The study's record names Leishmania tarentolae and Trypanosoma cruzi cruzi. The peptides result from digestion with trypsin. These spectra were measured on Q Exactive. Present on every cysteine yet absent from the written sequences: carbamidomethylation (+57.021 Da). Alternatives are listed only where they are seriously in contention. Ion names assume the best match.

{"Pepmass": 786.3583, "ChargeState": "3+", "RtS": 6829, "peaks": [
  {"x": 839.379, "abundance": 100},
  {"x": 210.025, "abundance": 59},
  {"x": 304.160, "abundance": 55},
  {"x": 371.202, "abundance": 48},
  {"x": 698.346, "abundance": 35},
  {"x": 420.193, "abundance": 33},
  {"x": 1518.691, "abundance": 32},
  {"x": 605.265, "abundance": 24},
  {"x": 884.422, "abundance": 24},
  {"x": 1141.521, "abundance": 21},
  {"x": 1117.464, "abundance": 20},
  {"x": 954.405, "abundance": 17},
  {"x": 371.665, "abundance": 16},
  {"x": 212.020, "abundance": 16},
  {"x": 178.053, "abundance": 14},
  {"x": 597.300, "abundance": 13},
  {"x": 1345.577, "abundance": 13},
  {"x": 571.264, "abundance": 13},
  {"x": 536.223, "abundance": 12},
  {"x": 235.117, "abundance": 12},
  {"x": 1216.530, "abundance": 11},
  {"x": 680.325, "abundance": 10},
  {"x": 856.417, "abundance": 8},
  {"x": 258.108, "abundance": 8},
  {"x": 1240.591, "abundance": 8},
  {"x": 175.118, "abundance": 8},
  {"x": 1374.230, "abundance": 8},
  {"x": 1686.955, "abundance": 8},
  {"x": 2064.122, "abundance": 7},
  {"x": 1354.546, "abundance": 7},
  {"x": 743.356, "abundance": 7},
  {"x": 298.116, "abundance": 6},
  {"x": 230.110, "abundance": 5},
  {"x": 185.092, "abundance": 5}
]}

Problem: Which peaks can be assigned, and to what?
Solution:
y1 175.118
y2 304.160
y4 605.265
y5^2 371.665
y6 839.379
y6^2 420.193
y7 954.405
y8 1117.464
y9 1216.530
y10 1345.577
b3 371.202
b5 597.300
b6 698.346
b7 884.422
b9 1141.521
b9^2 571.264
b10 1240.591
b12 1518.691
PH internal 235.117
QE internal 258.108
DPHW internal 536.223

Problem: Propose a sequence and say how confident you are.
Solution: RVDPETWQEVYDPHWDER
Confidence in the match: 0.99

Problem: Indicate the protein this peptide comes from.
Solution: Uncharacterized protein (C4B63_84g23, A0A2V2UUB6, Trypanosoma cruzi), residues 57 to 74 (other genes whose proteins hold it: 2).

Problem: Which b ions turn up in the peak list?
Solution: b3, b5, b6, b7, b9, b10 and b12.